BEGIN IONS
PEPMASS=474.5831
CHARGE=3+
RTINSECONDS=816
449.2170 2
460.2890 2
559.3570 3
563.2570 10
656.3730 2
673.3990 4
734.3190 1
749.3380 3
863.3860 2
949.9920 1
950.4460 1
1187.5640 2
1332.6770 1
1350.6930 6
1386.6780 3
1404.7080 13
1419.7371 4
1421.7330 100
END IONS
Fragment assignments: {"449.2170": "b3", "460.2890": "y4", "559.3570": "y5", "563.2570": "b4", "656.3730": "y6-NH3", "673.3990": "y6", "749.3380": "b5", "863.3860": "b6", "1187.5640": "b9-NH3", "1332.6770": "b10", "1421.7330": "prec"}
Candidates, best first:
  REYNWNVKNKA | 99%
Modifications: none; Mass error: +4.4 ppm; Explained intensity: 82%; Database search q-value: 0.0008; Protein: RNA polymerase II-associated factor 1 homolog (PAF1, Q8N7H5); Residues: 293-303; Measured neutral mass: 1420.727 Da; Order not shown by the fragments: R1-Y3, K8-K10

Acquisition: The specimen is from Homo sapiens. Protease digestion: not performed. The measurements were made on timsTOF SCP.